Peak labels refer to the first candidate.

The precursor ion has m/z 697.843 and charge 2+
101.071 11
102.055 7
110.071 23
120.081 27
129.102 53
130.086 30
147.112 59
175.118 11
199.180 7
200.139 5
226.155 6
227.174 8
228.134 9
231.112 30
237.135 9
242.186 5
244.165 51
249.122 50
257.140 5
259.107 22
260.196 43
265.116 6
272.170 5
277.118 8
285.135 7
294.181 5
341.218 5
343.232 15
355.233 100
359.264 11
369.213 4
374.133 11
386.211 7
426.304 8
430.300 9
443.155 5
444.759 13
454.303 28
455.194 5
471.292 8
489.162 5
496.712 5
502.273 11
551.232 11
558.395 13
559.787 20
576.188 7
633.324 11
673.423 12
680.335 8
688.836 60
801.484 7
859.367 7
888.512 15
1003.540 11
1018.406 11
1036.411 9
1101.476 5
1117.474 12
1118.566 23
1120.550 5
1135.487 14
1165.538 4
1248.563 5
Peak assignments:
mz,ion
147.112,y1 +K
260.196,y2 +L
359.264,y3 +V
430.300,y4 +A
558.395,y5 +K
673.423,y6 +D
801.484,y7 +Q
888.512,y8 +S
444.759,y8++
1003.540,y9 +D
502.273,y9++
1118.566,y10 +D
559.787,y10++
633.324,y11++ +F
277.118,b2 +EF
1036.411,b9
1135.487,b10 +V
1248.563,b11 +L
129.102,y1-H2O
130.086,y1-NH3
242.186,y2-H2O
259.107,b2-H2O
374.133,b3-H2O
489.162,b4-H2O
576.188,b5-H2O
1018.406,b9-H2O
1117.474,b10-H2O
102.055,a1
249.122,a2
688.836,precursor-H2O++
200.139,internal KA
101.071,Imm-Q
120.081,Imm-F
Likeliest peptide: EFDDSQDKAVLK, probability 99%
Modifications: none
Chemical formula: C60H95N15O23
Calculated mass: 1393.6725 Da
Share of listed intensity explained: 60%
Bond coverage: 11 of 11
Source protein: Carbonic anhydrase 2 (CA2, P00918)
Residues: 69-80
Taxon: Homo sapiens
Precursor neutral mass: 1393.671 Da

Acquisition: The biological material was derived from Homo sapiens. Sample details: strain: K562; treatment: none (nuclear proteome); extract: nuclear extract, FASP digest; method: label-free, UPS2 spike-in. Tandem mass spectra were obtained by HCD.